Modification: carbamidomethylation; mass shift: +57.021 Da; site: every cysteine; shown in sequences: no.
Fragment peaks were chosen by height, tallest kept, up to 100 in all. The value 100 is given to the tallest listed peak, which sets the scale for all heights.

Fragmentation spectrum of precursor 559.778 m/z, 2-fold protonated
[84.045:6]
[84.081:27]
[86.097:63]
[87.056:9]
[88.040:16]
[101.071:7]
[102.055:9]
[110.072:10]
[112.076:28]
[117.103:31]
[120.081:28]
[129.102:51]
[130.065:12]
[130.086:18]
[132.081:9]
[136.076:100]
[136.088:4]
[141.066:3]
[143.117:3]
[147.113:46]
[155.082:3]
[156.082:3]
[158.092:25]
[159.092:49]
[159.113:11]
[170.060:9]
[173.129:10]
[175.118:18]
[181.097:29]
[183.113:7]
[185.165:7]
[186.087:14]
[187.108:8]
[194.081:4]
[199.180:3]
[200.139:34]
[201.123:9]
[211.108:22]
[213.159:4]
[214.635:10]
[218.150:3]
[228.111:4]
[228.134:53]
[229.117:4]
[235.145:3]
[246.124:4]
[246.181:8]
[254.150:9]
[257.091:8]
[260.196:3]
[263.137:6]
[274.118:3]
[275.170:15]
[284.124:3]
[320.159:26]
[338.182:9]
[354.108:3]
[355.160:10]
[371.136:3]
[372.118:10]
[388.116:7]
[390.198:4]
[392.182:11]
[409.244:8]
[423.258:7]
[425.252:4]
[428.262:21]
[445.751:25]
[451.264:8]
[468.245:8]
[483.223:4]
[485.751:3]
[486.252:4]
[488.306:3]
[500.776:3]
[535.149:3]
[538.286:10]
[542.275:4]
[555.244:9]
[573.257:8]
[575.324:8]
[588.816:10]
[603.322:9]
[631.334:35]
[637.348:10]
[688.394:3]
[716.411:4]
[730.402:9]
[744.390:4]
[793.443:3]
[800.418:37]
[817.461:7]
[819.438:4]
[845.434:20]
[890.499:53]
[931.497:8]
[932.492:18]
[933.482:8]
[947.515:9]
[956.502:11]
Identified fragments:
y1 +K 147.113
y2 +A 218.150
y3 +G 275.170
y4 +D 390.198
y7 +AGL 631.334
y8 +V 730.402
y9 +D 845.434
b2 +WS 274.118
y1-H2O 129.102
y1-NH3 130.086
y2-H2O 200.139
y2-NH3 201.123
y5-NH3 486.252
b3-H2O 371.136
a2 246.124
VAG internal 228.134
imm K-NH3 84.081
imm L/I 86.097
imm D 88.040
imm W 159.092
Best candidate: WSDVAGLDGAK
Est. probability: 99%
Theoretical neutral mass: 1117.5404 Da | Explained intensity: 34% | Source protein: vesicle-fusing ATPase (100118923, A0A7M7H6P5) | Residues: 130-140 | Species: Nasonia vitripennis | Observed mass: 1117.541 Da | Order not fixed by the main ion series: W1-S2, A5-L7

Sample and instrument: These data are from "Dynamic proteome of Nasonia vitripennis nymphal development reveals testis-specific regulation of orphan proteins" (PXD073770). The origin of the sample is Nasonia vitripennis. The sample was digested using trypsin. Measured on Q Exactive HF.